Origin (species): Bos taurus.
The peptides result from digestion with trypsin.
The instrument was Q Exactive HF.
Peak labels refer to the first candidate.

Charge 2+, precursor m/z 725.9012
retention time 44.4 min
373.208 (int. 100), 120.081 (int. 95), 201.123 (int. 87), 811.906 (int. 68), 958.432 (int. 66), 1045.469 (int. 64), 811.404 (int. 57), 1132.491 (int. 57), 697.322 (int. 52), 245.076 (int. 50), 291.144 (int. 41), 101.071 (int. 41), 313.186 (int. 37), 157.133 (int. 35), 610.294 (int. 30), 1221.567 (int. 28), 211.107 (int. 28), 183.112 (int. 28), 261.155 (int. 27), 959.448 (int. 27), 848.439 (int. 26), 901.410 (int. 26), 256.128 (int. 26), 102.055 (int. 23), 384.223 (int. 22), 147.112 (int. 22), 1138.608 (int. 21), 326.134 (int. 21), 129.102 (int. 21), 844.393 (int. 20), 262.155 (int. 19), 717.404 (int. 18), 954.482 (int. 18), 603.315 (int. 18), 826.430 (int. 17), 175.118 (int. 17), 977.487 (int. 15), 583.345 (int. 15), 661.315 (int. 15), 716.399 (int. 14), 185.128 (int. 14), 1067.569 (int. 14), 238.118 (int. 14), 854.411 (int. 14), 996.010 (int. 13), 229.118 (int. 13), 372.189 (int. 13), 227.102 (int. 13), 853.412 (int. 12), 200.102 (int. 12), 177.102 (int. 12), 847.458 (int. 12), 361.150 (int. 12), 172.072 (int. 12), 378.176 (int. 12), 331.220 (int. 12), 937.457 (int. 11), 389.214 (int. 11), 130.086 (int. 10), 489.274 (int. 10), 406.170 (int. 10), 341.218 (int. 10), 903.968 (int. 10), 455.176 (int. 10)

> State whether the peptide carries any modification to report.
The answer is no.

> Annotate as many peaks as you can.
147.11 y1 +K
373.21 y3 +PE
583.35 y5 +PI
826.43 y7 +NE
954.48 y8 +Q
1067.57 y9 +L
1138.61 y10 +A
185.13 b2 +AL
313.19 b3 +Q
384.22 b4 +A
129.10 y1-18
130.09 y1-17
937.46 y8-17
157.13 a2
101.07 imm(Q)
102.06 imm(E)

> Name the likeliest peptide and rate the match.
ALQALQNEPIPEK
Certainty: very strong, 99%
Close rivals: none